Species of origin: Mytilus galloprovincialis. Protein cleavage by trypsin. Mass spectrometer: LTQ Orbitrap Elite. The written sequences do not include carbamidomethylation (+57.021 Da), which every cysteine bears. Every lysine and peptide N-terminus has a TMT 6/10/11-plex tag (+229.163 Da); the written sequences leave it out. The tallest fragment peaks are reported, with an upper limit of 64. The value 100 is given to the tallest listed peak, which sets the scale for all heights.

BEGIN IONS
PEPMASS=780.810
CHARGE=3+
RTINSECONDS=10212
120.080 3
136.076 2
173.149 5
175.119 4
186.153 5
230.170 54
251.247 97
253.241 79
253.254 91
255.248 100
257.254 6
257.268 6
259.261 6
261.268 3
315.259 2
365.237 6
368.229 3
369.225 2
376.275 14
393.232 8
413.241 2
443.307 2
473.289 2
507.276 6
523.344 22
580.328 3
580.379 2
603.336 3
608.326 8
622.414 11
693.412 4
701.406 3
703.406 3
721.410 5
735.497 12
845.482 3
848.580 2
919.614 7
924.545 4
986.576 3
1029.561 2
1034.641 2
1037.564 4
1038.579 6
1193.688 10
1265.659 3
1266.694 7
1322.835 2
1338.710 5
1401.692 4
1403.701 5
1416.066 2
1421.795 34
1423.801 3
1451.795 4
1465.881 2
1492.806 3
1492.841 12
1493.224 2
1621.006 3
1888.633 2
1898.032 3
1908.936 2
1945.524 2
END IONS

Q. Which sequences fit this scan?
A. YNTIKDIDAILVFK
Confidence: high

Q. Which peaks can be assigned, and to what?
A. {"y1 +K": 376.28, "y2 +F": 523.34, "y3 +V": 622.41, "y4 +L": 735.50, "y5 +I": 848.58, "y6 +A": 919.61, "y7 +D": 1034.64, "b1 +Y": 393.23, "b2 +N": 507.28, "b3 +T": 608.33, "b4 +I": 721.41, "b6 +KD": 1193.69, "b8 +ID": 1421.80, "b9 +A": 1492.84, "b4-H2O": 703.41, "a1": 365.24, "a3": 580.33, "a4": 693.41, "int(IDAI)": 413.24, "int(KDID)": 701.41, "imm(F)": 120.08, "imm(Y)": 136.08, "tag ion": 230.17}

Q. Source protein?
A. Vitellinogen open beta-sheet domain-containing protein (MGAL_10B011716, A0A8B6HL13), residues 844 to 857; the same sequence is also encoded elsewhere (other genes: 1).

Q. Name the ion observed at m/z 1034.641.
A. The signal at m/z 1034.641 is annotated y7: the last 7 residues (DAILVFK), charge 1+.

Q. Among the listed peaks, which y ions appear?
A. y1, y2, y3, y4, y5, y6 and y7.

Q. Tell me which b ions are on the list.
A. b1, b2, b3, b4, b6, b8 and b9.